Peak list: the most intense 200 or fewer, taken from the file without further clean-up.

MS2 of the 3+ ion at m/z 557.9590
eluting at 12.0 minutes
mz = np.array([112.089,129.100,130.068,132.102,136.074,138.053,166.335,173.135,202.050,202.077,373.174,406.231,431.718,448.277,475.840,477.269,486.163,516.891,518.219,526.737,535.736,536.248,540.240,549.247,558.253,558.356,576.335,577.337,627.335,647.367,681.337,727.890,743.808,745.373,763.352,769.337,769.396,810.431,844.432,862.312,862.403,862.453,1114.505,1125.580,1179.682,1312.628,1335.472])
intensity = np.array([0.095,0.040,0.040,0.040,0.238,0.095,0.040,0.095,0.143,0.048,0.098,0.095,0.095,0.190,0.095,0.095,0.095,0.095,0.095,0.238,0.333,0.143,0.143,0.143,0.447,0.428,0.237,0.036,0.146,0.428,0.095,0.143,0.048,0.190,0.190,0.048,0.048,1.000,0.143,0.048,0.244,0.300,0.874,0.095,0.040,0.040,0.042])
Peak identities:
448.277 y4
576.335 y5 +Q
647.367 y6 +A
810.431 y7 +Y
1125.580 y10 +ESV
627.335 y11^2 +K
763.352 b7
431.718 b8^2 +V
129.100 y1-18
373.174 b7-18^2
844.432 b8-18
136.074 imm(Y)
577.337 y5 13C
Best hit: AM[Oxidation]TVKESVYAQSITK
Estimated confidence: 0.99
Modified residues: oxidation on M2
Theoretical neutral mass: 1670.8549 Da
Mass error: +0.1 ppm
Matched intensity: 36%
Cleavages seen: 7 of 14
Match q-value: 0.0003
Observed mass: 1670.855 Da

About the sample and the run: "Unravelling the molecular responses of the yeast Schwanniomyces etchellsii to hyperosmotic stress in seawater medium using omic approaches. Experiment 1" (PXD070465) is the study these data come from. Sample conditions: organism: Schwanniomyces etchellsii; strain: CECT 11406; material: yeast cells. Digest: trypsin. The experiment used TripleTOF 6600+ as its mass spectrometer.